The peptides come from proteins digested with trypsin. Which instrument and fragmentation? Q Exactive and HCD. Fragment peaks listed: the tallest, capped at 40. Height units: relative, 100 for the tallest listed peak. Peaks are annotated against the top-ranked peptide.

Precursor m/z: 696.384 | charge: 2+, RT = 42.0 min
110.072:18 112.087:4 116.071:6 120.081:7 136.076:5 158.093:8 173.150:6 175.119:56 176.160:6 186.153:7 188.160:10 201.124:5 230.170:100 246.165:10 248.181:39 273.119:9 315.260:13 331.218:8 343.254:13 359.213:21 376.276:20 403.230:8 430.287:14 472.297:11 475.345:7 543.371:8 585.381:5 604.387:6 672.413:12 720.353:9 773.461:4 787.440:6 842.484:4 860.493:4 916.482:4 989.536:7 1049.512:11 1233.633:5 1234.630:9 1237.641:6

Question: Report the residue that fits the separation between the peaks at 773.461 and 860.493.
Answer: The spacing comes out at 87.032. That corresponds to serine (S), residue mass 87.032.

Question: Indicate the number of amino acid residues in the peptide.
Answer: The peptide has 10 residues.

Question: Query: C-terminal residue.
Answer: Arginine, R.

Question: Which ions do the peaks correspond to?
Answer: 230.170 [whole tag] | 175.119 [y1] | 430.287 [b2] | 315.260 [a1] | 343.254 [b1] | 672.413 [b4] | 1049.512 [y9] | 273.119 [y2-NH3] | 720.353 [y6] | 403.230 [y3] | 543.371 [b3] | 158.093 [y1-NH3] | 989.536 [b7] | 773.461 [b5] | 112.087 [Imm-R-NH3] | 860.493 [b6] | 842.484 [b6-H2O]

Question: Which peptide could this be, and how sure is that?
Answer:
- [+229.1629]-ISIETSEIDR, secure, 99%

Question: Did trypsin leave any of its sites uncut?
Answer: Zero.